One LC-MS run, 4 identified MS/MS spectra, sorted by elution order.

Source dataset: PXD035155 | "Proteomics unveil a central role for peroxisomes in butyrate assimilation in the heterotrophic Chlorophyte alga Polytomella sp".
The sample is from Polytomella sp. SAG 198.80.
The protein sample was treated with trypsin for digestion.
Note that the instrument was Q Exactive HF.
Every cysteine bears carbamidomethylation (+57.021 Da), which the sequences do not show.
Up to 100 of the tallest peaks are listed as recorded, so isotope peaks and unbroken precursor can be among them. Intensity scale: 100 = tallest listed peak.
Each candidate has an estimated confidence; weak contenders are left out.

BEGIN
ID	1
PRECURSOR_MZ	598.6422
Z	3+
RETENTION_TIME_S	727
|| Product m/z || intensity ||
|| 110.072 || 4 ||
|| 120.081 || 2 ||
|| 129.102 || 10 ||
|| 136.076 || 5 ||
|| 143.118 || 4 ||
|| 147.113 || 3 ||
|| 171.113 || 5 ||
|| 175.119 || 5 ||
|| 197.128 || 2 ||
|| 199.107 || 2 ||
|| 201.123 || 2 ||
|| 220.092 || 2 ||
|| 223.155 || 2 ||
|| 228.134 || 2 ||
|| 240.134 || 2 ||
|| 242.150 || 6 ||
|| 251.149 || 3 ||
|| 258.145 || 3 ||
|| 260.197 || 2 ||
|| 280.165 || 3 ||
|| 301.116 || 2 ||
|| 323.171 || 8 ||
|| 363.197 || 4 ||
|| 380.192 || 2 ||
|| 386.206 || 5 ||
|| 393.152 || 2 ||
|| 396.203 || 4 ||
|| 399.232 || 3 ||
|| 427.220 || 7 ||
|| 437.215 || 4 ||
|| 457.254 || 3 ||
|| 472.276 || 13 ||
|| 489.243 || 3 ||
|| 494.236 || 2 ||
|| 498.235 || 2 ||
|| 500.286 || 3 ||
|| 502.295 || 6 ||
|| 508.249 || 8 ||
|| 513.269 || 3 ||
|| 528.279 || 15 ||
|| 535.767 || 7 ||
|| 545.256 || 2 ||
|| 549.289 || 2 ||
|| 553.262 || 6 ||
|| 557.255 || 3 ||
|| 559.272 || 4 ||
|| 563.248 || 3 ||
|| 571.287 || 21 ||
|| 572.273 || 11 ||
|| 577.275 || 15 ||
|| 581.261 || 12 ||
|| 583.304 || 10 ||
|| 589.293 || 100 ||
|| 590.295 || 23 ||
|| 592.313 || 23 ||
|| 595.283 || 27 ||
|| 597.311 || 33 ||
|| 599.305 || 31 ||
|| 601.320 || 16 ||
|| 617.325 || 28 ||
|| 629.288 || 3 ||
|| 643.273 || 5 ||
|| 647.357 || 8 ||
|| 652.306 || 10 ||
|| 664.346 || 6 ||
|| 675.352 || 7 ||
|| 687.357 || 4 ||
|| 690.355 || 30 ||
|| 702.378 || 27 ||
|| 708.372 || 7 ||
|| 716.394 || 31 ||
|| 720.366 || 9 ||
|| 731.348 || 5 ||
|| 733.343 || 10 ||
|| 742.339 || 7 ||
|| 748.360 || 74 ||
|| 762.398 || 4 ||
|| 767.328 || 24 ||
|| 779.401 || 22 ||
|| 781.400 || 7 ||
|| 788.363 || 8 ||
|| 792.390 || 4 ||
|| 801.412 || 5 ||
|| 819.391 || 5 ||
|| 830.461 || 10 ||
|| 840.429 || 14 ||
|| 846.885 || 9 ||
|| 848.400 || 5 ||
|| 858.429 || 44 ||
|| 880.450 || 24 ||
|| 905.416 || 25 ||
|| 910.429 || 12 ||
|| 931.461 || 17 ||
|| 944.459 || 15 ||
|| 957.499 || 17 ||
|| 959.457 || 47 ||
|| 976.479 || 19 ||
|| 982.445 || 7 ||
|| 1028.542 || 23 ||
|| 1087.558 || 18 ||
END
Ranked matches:
#1 AIHDASIANGQVDVQQK (99%)
Labelled peaks:
147.113	y1
502.295	y4
617.325	y5
716.394	y6
437.215	b4
508.249	b5
595.283	b6
708.372	b7
779.401	b8
589.293	b12^2
129.102	y1-18
258.145	y2-17
386.206	y3-17
577.275	b6-18
690.355	b7-18
687.357	b14-18^2
110.072	imm(H)

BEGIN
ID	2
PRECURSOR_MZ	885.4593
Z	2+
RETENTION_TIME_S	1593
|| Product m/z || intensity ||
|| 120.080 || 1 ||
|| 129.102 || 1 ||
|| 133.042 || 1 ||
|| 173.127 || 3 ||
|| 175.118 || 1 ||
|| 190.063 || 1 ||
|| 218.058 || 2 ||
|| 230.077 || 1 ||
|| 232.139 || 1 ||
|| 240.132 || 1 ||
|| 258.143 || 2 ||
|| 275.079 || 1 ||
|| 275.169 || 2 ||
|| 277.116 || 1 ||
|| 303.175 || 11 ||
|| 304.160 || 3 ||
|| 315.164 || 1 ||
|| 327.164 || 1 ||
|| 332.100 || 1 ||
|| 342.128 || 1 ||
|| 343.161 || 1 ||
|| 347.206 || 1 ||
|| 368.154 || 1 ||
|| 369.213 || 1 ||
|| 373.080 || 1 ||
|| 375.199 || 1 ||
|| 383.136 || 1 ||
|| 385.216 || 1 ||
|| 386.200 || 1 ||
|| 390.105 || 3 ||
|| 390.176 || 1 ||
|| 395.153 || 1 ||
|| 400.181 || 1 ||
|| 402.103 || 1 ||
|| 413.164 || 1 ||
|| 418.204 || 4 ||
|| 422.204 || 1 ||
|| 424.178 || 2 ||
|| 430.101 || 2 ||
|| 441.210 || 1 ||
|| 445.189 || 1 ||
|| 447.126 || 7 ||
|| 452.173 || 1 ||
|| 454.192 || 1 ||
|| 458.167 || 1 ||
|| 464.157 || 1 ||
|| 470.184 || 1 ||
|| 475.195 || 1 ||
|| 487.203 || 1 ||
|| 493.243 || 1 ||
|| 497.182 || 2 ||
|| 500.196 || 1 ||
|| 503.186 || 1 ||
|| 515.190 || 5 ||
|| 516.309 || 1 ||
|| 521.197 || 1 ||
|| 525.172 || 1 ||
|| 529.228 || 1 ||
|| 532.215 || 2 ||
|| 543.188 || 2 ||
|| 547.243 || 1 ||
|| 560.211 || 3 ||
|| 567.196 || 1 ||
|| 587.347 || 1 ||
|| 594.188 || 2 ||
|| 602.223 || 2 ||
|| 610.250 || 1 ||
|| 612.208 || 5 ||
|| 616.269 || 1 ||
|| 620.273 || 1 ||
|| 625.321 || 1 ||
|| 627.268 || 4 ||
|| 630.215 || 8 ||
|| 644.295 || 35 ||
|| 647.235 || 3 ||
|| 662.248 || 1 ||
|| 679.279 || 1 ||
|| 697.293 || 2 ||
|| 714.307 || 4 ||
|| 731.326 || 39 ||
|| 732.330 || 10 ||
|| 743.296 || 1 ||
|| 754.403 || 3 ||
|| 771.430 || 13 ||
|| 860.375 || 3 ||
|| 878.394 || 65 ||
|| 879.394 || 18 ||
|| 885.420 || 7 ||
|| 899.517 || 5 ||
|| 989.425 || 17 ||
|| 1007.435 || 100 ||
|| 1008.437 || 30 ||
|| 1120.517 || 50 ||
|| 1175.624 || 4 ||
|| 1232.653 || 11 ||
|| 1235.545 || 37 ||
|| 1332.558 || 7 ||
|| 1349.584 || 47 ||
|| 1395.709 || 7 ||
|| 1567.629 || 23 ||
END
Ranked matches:
#1 GVFAYGFEKPSAIQQK (90%)
Labelled peaks:
275.169	y2
516.309	y4
587.347	y5
771.430	y7
899.517	y8
1175.624	y10
1232.653	y11
1395.709	y12
304.160	b3
375.199	b4
258.143	y2-17
385.216	y3-18
386.200	y3-17
754.403	y7-17
129.102	a2
347.206	a4
120.080	imm(F)
Probably mixed in: SLGCNDIEFSPEDAGR, charge 2, m/z 883.88; its peaks: y1 175.118, y2 232.139, y3 303.175, b5 532.215, y5 547.243, y6 644.295, b6 647.235, y7 731.326, y8 878.394, y9 1007.435, y10 1120.517, y11 1235.545, y12 1349.584

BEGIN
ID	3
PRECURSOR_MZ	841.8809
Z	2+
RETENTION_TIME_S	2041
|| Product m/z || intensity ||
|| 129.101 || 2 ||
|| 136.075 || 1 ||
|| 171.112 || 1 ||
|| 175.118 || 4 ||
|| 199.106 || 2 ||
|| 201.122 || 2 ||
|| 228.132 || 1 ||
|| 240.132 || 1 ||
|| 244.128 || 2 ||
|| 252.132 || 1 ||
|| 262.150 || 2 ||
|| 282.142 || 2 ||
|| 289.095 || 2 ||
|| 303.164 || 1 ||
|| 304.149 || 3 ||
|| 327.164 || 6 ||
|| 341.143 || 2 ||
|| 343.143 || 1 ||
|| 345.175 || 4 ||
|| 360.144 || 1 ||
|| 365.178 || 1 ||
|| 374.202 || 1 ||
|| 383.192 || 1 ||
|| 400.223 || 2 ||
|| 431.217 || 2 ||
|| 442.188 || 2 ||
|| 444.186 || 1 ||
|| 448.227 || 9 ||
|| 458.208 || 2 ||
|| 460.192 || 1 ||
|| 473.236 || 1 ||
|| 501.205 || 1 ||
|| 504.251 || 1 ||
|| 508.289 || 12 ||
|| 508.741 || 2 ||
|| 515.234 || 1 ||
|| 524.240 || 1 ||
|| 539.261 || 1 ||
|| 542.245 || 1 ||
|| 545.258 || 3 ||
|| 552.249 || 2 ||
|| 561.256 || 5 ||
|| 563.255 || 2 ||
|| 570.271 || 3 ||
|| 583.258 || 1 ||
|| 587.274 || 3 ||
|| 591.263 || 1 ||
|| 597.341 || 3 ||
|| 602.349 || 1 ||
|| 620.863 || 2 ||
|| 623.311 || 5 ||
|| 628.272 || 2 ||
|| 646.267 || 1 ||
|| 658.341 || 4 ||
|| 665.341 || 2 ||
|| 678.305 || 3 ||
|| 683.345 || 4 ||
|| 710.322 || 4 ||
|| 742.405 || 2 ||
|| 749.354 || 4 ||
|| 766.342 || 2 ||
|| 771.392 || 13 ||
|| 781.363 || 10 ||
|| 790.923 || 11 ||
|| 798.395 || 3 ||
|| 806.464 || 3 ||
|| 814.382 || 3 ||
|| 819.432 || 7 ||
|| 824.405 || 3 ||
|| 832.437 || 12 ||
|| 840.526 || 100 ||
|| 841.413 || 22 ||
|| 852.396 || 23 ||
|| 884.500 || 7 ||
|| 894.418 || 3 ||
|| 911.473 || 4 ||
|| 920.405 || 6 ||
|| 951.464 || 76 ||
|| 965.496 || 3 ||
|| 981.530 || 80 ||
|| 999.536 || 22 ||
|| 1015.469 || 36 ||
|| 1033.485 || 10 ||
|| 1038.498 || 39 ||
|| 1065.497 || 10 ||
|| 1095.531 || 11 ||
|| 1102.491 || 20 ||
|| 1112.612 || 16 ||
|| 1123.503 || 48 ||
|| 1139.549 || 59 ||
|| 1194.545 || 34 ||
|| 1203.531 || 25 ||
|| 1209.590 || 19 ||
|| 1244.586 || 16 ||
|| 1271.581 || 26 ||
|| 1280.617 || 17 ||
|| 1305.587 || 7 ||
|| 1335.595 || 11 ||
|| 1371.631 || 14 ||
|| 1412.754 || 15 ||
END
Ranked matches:
#1 LSCQAGDVAAFDWSR (99%)
Labelled peaks:
175.118	y1
262.150	y2
448.227	y3
563.255	y4
710.322	y5
781.363	y6
852.396	y7
951.464	y8
1123.503	y10
1194.545	y11
201.122	b2
1305.587	y12-17
343.143	b3-18
1102.491	b11-18
Probably mixed in: LNSSANIPLPLPSDSR, charge 2, m/z 840.95; its peaks: b2 228.132, b5 473.236, y5 561.256, b6 587.274, y7 771.392, y9 981.530

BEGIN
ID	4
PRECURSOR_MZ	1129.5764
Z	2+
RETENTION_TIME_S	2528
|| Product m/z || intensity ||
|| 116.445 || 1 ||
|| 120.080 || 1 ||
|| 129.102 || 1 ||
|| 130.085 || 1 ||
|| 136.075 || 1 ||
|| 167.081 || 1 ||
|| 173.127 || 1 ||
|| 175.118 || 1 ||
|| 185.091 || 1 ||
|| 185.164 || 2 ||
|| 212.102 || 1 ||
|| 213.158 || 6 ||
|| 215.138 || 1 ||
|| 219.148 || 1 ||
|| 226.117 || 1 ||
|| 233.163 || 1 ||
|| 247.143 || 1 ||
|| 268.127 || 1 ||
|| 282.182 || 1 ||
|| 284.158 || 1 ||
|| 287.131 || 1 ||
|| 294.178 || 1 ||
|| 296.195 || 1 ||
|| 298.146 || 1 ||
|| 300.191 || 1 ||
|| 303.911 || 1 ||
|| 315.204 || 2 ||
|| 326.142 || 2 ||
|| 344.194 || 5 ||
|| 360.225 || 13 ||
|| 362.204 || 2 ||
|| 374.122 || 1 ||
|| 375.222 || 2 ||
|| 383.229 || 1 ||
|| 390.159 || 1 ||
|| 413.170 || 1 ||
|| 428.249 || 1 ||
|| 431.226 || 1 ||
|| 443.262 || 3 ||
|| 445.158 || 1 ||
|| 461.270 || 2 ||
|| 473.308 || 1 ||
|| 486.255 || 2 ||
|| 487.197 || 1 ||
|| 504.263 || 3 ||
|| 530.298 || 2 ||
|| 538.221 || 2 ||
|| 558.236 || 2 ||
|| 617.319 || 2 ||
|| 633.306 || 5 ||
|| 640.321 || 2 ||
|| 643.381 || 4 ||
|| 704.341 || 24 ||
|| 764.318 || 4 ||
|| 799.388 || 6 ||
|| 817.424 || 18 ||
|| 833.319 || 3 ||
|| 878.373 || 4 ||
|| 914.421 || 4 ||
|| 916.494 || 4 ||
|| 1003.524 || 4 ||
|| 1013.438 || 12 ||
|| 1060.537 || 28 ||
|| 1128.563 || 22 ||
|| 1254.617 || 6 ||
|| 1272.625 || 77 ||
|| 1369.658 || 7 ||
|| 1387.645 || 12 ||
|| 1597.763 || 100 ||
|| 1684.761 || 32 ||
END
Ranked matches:
#1 IVFLTSPNNPDGSVIAEEDLK (99%)
Labelled peaks:
375.222	y3
504.263	y4
633.306	y5
704.341	y6
817.424	y7
916.494	y8
1003.524	y9
1060.537	y10
1272.625	y12
1597.763	y15
799.388	y15^2
213.158	b2
360.225	b3
473.308	b4
129.102	y1-18
130.085	y1-17
486.255	y4-18
1254.617	y12-18
643.381	b6-18
185.164	a2
167.081	int SP-18
185.091	int SP
212.102	int PN
215.138	int LT
219.148	int VF-28
247.143	int VF
282.182	int SVI-18
300.191	int SVI
326.142	int PNN
344.194	int FLT-18
362.204	int FLT
461.270	int VFLT
487.197	int EEDL
538.221	int PNNPD
120.080	imm(F)